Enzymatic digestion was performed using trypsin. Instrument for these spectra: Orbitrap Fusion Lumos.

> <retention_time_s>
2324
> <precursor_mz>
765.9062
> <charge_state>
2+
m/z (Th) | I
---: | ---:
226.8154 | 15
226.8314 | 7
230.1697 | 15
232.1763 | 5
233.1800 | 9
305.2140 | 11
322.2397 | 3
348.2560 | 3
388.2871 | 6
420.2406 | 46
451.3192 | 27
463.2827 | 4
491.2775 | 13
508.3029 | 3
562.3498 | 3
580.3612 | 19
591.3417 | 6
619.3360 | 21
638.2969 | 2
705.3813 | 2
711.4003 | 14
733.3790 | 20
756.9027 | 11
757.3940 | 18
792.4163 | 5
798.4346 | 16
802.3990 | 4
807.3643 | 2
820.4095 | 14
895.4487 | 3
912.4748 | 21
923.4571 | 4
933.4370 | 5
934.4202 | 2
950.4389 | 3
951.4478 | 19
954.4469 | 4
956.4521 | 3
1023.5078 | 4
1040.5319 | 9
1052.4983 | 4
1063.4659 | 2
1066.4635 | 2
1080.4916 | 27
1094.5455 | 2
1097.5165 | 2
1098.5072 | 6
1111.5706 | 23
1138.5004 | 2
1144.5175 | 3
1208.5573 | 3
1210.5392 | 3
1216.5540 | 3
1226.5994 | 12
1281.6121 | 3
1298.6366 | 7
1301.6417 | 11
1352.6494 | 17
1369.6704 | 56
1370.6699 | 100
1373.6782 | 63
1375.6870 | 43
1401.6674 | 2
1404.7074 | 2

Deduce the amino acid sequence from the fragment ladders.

The precursor m/z of 765.9062 at charge 2+ translates to a neutral mass of 1529.798 Da.

y series | from C-terminus | start H2O + H+ (19.018):
y1 451.3192: +432.3014 = K(+304.21)
y2 580.3612: +129.0420 = E
y3 711.4003: +131.0391 = M
y4 798.4346: +87.0343 = S
y5 912.4748: +114.0402 = N
y6 1040.5319: +128.0571 = Q
y7 1111.5706: +71.0387 = A
The last y ion falls 419.23 short of MH+, which corresponds to D with the terminal +304.21

b ions in order from the N-terminus, measured from a proton (1.007):
b1 420.2406: +419.2333 = D with the terminal +304.21
b2 491.2775: +71.0369 = A
b3 619.3360: +128.0585 = Q
b4 733.3790: +114.0430 = N
b5 820.4095: +87.0305 = S
b6 951.4478: +131.0383 = M
b7 1080.4916: +129.0438 = E
Last b ion to whole peptide (MH+, less water): 432.30 = K(+304.21)

Peptide: (tmtpro)-DAQNSMEK(tmtpro) | calculated mass: 1529.800 Da.

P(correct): 0.99
What each peak is: 305.2140 = cleaved tag, 420.2406 = b1, 451.3192 = y1, 463.2827 = a2, 491.2775 = b2, 562.3498 = y2-H2O, 580.3612 = y2, 591.3417 = a3, 619.3360 = b3, 705.3813 = a4, 711.4003 = y3, 733.3790 = b4, 756.9027 = precursor-H2O^2+, 757.3940 = precursor-NH3^2+, 792.4163 = a5, 798.4346 = y4, 802.3990 = b5-H2O, 820.4095 = b5, 895.4487 = y5-NH3, 912.4748 = y5, 923.4571 = a6, 933.4370 = b6-H2O, 934.4202 = b6-NH3, 951.4478 = b6, 1023.5078 = y6-NH3, 1040.5319 = y6, 1052.4983 = a7, 1063.4659 = b7-NH3, 1080.4916 = b7, 1094.5455 = y7-NH3, 1111.5706 = y7